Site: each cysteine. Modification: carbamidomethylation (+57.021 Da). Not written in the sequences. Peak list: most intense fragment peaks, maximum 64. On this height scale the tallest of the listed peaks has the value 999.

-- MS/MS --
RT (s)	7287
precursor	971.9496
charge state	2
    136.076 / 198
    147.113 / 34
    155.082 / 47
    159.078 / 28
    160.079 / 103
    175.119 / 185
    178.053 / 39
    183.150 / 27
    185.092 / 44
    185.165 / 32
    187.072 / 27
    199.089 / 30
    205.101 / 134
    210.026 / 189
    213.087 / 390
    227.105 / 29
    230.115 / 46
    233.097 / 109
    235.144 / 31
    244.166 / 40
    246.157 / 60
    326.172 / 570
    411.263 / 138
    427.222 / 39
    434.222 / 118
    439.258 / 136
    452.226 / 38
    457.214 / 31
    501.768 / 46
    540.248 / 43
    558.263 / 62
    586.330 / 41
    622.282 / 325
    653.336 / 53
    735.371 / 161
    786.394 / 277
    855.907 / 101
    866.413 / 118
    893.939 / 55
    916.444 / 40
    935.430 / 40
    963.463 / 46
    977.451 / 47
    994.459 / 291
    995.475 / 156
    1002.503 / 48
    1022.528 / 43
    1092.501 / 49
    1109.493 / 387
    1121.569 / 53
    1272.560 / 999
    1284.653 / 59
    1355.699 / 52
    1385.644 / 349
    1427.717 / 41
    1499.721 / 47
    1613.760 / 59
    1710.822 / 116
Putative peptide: MTPDLIYDQMIGMGMAR (prob. 0.99)
Mods: none; Theoretical neutral mass: 1941.8821 Da; Share of listed intensity explained: 72%
Ions assigned: 175.12 (y1), 246.16 (y2), 434.22 (y4), 622.28 (y6), 735.37 (y7), 866.41 (y8), 994.46 (y9), 1109.49 (y10), 1272.56 (y11), 1385.64 (y12), 1613.76 (y14), 1710.82 (y15), 855.91 (y15 2+), 233.10 (b2), 558.26 (b5), 977.45 (y9-NH3), 540.25 (b5-H2O), 653.34 (b6-H2O), 205.10 (a2), 185.09 (int(PD-CO)), 213.09 (int(PD)), 326.17 (int(PDL)), 427.22 (int(TPDL)), 439.26 (int(PDLI)), 136.08 (imm Y)

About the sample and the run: enzyme=trypsin. The peptides were measured on Q Exactive.